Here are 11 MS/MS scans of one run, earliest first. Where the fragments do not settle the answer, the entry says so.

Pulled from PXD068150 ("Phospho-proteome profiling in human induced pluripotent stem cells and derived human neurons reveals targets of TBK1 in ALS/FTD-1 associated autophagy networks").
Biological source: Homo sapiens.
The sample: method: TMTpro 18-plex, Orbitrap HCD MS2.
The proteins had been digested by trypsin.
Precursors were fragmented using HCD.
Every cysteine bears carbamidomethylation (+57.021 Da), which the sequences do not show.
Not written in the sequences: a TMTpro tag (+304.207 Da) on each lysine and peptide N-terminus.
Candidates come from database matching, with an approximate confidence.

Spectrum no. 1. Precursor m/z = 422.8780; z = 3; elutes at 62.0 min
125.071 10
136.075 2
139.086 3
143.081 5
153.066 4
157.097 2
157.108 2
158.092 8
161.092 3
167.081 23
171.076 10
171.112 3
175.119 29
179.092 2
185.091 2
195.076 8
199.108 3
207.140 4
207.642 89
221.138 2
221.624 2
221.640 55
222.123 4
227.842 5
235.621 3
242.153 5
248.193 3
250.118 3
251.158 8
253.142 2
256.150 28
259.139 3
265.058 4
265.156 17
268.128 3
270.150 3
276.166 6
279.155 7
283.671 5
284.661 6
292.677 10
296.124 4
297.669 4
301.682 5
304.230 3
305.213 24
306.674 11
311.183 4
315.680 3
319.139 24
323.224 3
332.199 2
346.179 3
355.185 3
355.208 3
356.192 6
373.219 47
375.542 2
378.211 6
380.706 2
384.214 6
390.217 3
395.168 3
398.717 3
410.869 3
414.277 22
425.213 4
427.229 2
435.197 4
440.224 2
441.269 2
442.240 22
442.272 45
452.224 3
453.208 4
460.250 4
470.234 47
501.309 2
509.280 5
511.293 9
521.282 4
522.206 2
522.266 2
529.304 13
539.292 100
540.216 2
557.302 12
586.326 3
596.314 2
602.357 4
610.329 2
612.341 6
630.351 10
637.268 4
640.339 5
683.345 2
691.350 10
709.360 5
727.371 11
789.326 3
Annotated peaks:
y5-H3PO4	539.292
b1++	221.640
y3	373.219
b1	442.272
y1	175.119
b2-H2O++	256.150
cleaved tag	305.213
y5++	319.139
y4-H3PO4	442.240
a1	414.277
b2++	265.156
b2	529.304
b3-H2O++	306.674
y7-H3PO4	727.371
b3	630.351
b2-H2O	511.293
y1-NH3	158.092
y3-NH3	356.192
b3-H2O	612.341
y2	276.166
y6-H3PO4	640.339
internal PS[+79.9663]	265.058
a3	602.357
y5	637.268
y3-H2O	355.208
b3++	315.680
p-H3PO4+++	390.217
b5-H3PO4++	398.717
internal TP	199.108
y5-H3PO4++	270.150
internal TP-CO	171.112
y2-NH3	259.139
y4	540.216
a2	501.309
y1-H2O	157.108
y4-H2O	522.206
y4-H3PO4++	221.624
Likeliest peptide: HSTPS[+79.9663]PTR
Estimated probability: 0.99
Mods: phosphorylation on S5 | Molecular formula: C44[13C]7H85N14[15N]2O19P | Matched intensity: 57% | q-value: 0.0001 | Measured neutral mass: 1265.612 Da

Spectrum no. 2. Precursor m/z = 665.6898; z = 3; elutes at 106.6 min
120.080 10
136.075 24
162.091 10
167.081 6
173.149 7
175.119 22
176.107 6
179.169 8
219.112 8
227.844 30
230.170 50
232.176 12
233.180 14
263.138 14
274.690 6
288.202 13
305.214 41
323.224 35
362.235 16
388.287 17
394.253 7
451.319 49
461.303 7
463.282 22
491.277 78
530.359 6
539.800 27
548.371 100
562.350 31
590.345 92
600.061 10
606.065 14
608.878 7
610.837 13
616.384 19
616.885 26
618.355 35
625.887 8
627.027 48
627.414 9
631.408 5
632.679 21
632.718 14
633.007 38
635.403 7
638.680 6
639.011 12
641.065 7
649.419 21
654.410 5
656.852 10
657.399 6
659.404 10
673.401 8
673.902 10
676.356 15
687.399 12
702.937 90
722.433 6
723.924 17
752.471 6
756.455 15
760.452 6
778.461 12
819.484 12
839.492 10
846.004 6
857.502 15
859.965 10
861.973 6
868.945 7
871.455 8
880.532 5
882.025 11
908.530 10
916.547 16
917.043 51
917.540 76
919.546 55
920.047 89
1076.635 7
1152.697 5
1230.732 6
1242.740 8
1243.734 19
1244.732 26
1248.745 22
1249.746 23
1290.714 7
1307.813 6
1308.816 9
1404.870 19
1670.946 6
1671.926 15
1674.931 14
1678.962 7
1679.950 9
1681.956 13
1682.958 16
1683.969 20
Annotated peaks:
y2	548.371
y1	451.319
cleaved tag	305.214
b8-H3PO4++	539.800
imm. Y	136.075
y5	819.484
b6	908.530
y3	635.403
b4-NH3	657.399
y4	722.433
y2++	274.690
y2-H2O	530.359
a6	880.532
Likeliest peptide: RVGGYATS[+79.9663]PSSPK
Estimated probability: 0.75
Could also be: RVGGYAT[+79.9663]SPSSPK, probability 0.15
The site of the modification is ambiguous.
Measured neutral mass: 1994.048 Da
Probable second peptide in the scan: GEVPPKETPK, 3+, precursor 665.41. Ions: b2 491.277, b3 590.345, y3 649.419, b4 687.399, y4 778.461, y6 1307.813, y7 1404.870

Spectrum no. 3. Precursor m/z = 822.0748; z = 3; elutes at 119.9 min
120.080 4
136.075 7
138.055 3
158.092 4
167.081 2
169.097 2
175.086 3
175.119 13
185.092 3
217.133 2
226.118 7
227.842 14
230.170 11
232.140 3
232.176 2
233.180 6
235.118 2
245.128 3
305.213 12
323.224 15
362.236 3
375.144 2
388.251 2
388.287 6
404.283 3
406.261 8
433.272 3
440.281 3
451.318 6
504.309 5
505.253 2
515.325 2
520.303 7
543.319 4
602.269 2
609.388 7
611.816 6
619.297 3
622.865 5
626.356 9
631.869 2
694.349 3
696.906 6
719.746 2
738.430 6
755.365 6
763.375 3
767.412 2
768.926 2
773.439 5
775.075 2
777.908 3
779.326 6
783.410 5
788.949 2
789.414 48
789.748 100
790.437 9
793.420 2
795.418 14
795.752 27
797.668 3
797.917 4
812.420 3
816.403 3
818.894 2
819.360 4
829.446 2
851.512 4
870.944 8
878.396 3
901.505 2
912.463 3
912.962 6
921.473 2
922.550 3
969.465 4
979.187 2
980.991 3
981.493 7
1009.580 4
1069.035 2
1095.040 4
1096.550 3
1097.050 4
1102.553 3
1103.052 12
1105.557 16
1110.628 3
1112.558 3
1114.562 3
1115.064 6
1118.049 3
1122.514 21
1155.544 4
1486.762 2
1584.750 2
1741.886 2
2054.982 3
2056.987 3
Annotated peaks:
p-H3PO4+++ isotope	789.748
p-H3PO4+++	789.414
y9	1122.514
y1	175.119
cleaved tag	305.213
b3-H3PO4	626.356
y12++	870.944
b1	406.261
y6	779.326
y13-H3PO4++ isotope	912.962
b6-H3PO4++	622.865
y1-NH3	158.092
b2	543.319
imm. F	120.080
y7	878.396
y10++	777.908
y13-H3PO4++	912.463
b5-H3PO4	812.420
p-NH3+++	816.403
y14-H3PO4++	980.991
y5	619.297
y2	232.140
y4	505.253
a2	515.325
y3-NH3	375.144
y5-NH3	602.269
Likeliest peptide: THT[+79.9663]GEKPFVCNICGR
Estimated probability: 0.99
Mods: phosphorylation on T3 | Molecular formula: C90[13C]14H169N26[15N]4O32PS2 | Matched intensity: 45% | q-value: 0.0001 | Measured neutral mass: 2463.203 Da

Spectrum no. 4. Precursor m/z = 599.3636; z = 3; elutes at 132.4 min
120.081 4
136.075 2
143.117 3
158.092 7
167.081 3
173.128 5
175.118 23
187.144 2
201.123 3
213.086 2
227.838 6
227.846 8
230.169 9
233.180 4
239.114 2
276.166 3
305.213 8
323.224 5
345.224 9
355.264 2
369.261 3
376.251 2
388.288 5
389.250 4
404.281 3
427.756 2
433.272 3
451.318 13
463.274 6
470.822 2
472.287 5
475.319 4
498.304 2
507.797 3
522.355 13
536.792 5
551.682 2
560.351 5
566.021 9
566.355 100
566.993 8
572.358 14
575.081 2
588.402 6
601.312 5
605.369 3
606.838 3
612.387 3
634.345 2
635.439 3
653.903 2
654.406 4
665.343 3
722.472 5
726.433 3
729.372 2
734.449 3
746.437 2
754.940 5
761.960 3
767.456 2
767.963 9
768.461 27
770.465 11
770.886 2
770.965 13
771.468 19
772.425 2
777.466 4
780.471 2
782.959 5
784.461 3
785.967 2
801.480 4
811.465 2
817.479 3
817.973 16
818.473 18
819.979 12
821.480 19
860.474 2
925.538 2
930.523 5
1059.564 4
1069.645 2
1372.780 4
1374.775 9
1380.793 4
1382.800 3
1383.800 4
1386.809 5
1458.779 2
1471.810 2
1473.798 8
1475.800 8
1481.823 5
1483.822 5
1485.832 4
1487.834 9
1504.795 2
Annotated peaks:
y1	175.118
y3	345.224
cleaved tag	305.213
y1-NH3	158.092
b8++	754.940
y8	930.523
y9	1059.564
y7	801.480
b5++	605.369
b1++	369.261
b7++	726.433
y7-NH3	784.461
b3++	498.304
Likeliest peptide: KEELTLEGIR
Estimated probability: 0.90
Mods: only the fixed ones | Molecular formula: C67[13C]14H140N16[15N]4O24 | Matched intensity: 12% | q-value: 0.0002 | Measured neutral mass: 1795.069 Da
Probable second peptide in the scan: VAIHEAM[+15.9949]EQQTISIAK, 4+, precursor 599.09. Ions: y1 451.318, b2 475.319, y2 522.355, b3 588.402, y3 635.439, y4 722.472, b6 925.538

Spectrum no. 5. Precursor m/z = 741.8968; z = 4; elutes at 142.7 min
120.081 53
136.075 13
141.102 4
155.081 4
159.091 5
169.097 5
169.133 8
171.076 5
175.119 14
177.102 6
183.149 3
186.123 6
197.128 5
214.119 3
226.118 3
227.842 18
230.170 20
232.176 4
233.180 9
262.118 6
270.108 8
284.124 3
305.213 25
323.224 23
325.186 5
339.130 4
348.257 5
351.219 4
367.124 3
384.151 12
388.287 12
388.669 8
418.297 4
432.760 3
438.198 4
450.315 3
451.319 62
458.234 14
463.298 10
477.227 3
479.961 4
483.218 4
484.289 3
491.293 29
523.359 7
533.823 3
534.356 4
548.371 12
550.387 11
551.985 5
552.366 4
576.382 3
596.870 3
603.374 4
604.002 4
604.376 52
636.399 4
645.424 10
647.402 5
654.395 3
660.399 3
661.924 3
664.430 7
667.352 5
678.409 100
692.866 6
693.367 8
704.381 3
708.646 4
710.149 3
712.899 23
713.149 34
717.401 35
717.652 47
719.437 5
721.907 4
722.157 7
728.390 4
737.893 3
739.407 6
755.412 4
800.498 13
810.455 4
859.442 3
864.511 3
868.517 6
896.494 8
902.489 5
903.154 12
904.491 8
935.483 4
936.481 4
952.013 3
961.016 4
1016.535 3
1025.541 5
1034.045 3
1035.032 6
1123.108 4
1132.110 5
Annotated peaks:
b2	604.376
p-H3PO4++++ isotope	717.652
p-H3PO4++++	717.401
b1	491.293
cleaved tag	305.213
y1	175.119
y4	458.234
b4	800.498
a1	463.298
y7++	719.437
imm. W	159.091
y15-H3PO4++	1132.110
internal PVQ	325.186
y9+++	551.985
y7+++	479.961
y13-H3PO4++	1034.045
a2	576.382
internal PGE	284.124
y6++	661.924
Likeliest peptide: WLPVQES[+79.9663]STDDKKPGER
Estimated probability: 0.45
Could also be: WLPVQESS[+79.9663]TDDKKPGER, probability 0.35; WLPVQESST[+79.9663]DDKKPGER, probability 0.15
The site of the modification is ambiguous.
Measured neutral mass: 2963.558 Da

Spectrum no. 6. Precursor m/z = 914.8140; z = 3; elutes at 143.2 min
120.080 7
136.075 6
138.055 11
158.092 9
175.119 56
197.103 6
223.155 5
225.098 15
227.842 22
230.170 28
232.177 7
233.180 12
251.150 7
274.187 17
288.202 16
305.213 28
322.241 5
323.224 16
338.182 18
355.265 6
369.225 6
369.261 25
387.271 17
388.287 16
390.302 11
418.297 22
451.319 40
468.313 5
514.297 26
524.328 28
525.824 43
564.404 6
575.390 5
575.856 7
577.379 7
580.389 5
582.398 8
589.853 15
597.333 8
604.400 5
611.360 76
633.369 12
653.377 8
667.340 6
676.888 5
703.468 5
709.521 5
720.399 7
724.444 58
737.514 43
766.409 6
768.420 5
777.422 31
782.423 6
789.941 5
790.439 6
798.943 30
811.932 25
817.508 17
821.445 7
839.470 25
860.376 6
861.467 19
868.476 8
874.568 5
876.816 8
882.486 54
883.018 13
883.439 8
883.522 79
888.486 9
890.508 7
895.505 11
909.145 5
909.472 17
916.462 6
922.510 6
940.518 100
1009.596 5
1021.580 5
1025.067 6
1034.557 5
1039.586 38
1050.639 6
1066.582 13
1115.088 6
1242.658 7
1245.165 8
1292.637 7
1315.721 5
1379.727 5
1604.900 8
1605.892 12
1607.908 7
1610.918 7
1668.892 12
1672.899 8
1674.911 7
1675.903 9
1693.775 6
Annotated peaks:
y1	175.119
cleaved tag	305.213
y4	514.297
b1	418.297
b5	817.508
y2	288.202
a1	390.302
y1-NH3	158.092
y5-H3PO4	597.333
p-NH3+++	909.145
b3	604.400
b4	703.468
Likeliest peptide: ISVVNVNPTNIRPHSDT[+79.9663]PEIR
Estimated probability: 0.75
Could also be: ISVVNVNPTNIRPHS[+79.9663]DTPEIR, probability 0.10
The site of the modification is ambiguous.
Measured neutral mass: 2741.420 Da

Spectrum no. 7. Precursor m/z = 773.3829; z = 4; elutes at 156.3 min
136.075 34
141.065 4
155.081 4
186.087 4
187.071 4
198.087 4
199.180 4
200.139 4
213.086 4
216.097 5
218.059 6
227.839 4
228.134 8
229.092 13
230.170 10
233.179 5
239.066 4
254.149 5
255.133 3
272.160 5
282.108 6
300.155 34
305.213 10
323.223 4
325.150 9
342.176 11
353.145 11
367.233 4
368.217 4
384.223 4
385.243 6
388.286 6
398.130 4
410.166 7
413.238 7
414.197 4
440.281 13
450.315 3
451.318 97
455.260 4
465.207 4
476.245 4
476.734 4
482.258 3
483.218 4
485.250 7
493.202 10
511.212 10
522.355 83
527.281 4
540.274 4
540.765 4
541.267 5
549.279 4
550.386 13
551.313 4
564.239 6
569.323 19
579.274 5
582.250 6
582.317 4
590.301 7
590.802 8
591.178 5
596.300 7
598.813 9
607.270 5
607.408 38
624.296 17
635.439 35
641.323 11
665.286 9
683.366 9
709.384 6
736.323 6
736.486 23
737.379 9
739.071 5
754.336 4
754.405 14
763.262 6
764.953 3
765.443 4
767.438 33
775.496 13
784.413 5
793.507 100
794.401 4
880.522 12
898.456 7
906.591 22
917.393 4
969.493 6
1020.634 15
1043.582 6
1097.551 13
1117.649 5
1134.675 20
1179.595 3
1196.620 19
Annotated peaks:
y1	451.318
y3	607.408
imm. Y	136.075
y4	767.438
b8	1196.620
b2	569.323
b7	1097.551
y2	550.386
y5	880.522
cleaved tag	305.213
internal YNTN	493.202
b3	683.366
b5	898.456
b6	969.493
y6	1043.582
b4	784.413
b2-H2O	551.313
y4++	384.223
b8-NH3	1179.595
Likeliest peptide: TYNTNAQVPDS[+79.9663]AGTATAYLCGVK
Estimated probability: 0.55
Could also be: TYNTNAQVPDSAGT[+79.9663]ATAYLCGVK, probability 0.25; TYNTNAQVPDSAGTAT[+79.9663]AYLCGVK, probability 0.20
The site of the modification is ambiguous.
Measured neutral mass: 3089.502 Da

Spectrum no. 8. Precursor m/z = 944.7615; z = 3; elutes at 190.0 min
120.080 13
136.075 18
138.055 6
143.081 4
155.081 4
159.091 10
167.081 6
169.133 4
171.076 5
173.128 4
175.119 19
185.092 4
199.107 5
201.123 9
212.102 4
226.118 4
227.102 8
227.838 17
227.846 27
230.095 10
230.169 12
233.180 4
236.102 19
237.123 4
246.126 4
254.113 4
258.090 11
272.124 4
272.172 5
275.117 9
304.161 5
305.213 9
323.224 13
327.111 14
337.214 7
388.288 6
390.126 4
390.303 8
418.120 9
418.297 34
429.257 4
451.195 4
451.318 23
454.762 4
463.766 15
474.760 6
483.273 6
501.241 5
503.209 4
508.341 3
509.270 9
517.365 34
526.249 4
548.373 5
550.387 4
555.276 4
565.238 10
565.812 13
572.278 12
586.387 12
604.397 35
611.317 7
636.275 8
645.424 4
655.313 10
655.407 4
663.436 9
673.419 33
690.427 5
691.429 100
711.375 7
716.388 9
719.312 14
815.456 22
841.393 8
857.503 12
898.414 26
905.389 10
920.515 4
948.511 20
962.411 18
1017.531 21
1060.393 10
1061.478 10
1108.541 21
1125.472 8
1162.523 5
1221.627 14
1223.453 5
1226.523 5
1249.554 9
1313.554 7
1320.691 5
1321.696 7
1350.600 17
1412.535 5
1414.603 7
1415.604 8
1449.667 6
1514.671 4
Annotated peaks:
b4	691.429
b3	604.397
b2	517.365
b1	418.297
b4-H2O	673.419
b7	1108.541
b6	948.511
y1	175.119
imm. Y	136.075
y8-H3PO4	962.411
y6-H3PO4	719.312
b8	1221.627
y5-CH4SO	572.278
b3-H2O	586.387
internal PC	258.090
imm. W	159.091
y8	1060.393
internal PC-CO	230.095
y7-H3PO4	905.389
y4	565.238
cleaved tag	305.213
internal VT	201.123
a4	663.436
internal PCC	418.120
y12-H3PO4 isotope	1415.604
a1	390.303
y5	636.275
y9-H3PO4	1125.472
b9 isotope	1321.696
y12-H3PO4	1414.603
y11-H3PO4	1313.554
internal SP-H2O	167.081
y4-CH4SO	501.241
b9	1320.691
y9	1223.453
y10-H3PO4	1226.523
y2	304.161
internal VT-CO	173.128
a6	920.515
internal SSP	272.124
internal SP	185.092
internal SSP-H2O	254.113
y3	451.195
Likeliest peptide: LVSSPCCIVTSTYGWT[+79.9663]ANM[+15.9949]ER
Estimated probability: 0.99
Mods: phosphorylation on T16 and oxidation on M19 | Molecular formula: C111[13C]7H188N29[15N]2O41PS3 | Matched intensity: 54% | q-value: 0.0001 | Measured neutral mass: 2831.263 Da

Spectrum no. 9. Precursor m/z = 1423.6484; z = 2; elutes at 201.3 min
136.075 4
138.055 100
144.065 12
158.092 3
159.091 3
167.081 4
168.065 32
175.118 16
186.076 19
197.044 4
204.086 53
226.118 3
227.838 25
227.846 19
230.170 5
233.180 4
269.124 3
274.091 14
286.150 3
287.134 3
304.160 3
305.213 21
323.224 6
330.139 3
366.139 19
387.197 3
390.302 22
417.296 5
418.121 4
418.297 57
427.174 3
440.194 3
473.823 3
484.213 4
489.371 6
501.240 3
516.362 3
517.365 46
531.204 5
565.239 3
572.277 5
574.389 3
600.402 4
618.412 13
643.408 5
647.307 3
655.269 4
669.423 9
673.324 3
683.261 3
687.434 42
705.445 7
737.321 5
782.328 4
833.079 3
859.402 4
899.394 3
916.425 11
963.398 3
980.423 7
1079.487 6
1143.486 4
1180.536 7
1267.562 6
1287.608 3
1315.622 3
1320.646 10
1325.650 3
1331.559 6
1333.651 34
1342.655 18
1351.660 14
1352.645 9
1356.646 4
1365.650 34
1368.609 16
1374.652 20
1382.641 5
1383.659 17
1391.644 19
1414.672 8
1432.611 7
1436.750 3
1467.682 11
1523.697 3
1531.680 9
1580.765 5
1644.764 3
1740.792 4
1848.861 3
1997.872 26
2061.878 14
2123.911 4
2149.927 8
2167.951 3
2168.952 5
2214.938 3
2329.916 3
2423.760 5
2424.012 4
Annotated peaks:
b1	418.297
b2	517.365
b4-H3PO4	687.434
y17-CH4SO	1997.872
a1	390.302
cleaved tag	305.213
p-H3PO4++	1374.652
p-CH4SO++	1391.644
y12-CH4SO	1368.609
y1	175.118
y17	2061.878
b3	618.412
y13-CH4SO	1467.682
y8-CH4SO	916.425
y13	1531.680
b9	1414.672
y12	1432.611
y8	980.423
y10-CH4SO	1180.536
y11	1331.559
a2	489.371
y9-CH4SO	1079.487
y11-CH4SO	1267.562
y6	737.321
y14-CH4SO	1580.765
internal PCCI	531.204
y5-CH4SO	572.277
internal PCC	418.121
imm. Y	136.075
y7-CH4SO	859.402
y15-CH4SO	1740.792
y9	1143.486
b3-H2O	600.402
y14	1644.764
y1-NH3	158.092
y3-CH4SO	387.197
y19	2329.916
y6-CH4SO	673.324
y2-NH3	287.134
imm. W	159.091
y4-CH4SO	501.240
y4	565.239
b13-H2O	1848.861
y2-H2O	286.150
y8-NH3	963.398
y2	304.160
Likeliest peptide: LVTS[+79.9663]PCCIVTSTYGWTANM[+15.9949]ER
Estimated probability: 0.99
Mods: phosphorylation on S4 and oxidation on M19 | Molecular formula: C112[13C]7H190N29[15N]2O41PS3 | Matched intensity: 45% | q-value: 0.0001 | Measured neutral mass: 2845.282 Da

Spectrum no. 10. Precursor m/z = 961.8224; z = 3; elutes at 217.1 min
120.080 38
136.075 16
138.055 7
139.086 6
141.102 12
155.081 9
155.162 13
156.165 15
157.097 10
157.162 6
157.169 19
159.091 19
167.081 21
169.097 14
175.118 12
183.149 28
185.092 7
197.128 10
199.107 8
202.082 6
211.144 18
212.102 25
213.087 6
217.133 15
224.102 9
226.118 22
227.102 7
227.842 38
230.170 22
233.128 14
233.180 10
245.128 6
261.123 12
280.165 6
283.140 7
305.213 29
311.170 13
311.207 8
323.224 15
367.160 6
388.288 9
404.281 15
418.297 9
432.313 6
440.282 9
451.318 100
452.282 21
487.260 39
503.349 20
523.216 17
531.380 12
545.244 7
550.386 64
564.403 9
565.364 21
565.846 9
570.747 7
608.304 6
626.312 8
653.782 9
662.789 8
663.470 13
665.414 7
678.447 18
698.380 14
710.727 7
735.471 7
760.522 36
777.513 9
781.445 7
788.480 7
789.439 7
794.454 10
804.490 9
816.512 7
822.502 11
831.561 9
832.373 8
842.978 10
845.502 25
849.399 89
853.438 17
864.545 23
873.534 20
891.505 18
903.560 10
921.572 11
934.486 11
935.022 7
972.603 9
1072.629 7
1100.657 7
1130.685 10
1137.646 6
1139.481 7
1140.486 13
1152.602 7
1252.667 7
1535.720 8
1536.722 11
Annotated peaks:
y1	451.318
y2	550.386
imm. F	120.080
cleaved tag	305.213
y5	864.545
b1	452.282
b2	565.364
b3	678.447
y3	663.470
b5	822.502
b6	921.572
b6-H2O	903.560
b5-H2O	804.490
y4	777.513
b9	1252.667
b4	735.471
b8	1137.646
Likeliest peptide: FIIGSVSEDNS[+79.9663]EDEISNLVK
Estimated probability: 0.90
Mods: phosphorylation on S11 | Molecular formula: C110[13C]14H202N25[15N]4O46P | Matched intensity: 27% | Measured neutral mass: 2882.445 Da

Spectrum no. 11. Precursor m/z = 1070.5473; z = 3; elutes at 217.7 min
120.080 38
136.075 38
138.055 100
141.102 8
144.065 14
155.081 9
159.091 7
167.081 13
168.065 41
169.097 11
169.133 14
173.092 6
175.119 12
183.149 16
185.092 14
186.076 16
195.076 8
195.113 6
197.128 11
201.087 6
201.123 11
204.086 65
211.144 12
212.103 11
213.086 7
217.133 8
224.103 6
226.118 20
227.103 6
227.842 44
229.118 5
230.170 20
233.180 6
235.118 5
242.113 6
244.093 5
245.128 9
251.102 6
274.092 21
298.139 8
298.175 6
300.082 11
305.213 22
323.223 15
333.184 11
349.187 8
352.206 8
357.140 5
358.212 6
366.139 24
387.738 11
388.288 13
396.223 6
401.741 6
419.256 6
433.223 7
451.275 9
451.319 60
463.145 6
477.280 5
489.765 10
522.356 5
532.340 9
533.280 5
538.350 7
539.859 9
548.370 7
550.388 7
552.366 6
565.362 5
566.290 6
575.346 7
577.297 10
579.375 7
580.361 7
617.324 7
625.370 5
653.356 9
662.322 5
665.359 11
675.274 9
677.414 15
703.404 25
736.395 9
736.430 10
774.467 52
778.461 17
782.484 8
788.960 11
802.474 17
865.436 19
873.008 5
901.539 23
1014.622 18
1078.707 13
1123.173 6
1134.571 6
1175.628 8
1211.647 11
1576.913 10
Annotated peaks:
y1	451.319
y4	774.467
imm. F	120.080
imm. Y	136.075
b4	703.404
b6	901.539
cleaved tag	305.213
b7	1014.622
b5	802.474
y3	677.414
y4++	387.738
y2	580.361
b3	575.346
internal IPF	358.212
Likeliest peptide: GNVQVVIPFLTESYSSS[+79.9663]QDPPEK
Estimated probability: 0.20
Could also be: GNVQVVIPFLTESYSS[+79.9663]SQDPPEK, probability 0.20; GNVQVVIPFLTESYS[+79.9663]SSQDPPEK, probability 0.15; GNVQVVIPFLTES[+79.9663]YSSSQDPPEK, probability 0.10
The site of the modification is ambiguous.
Measured neutral mass: 3208.620 Da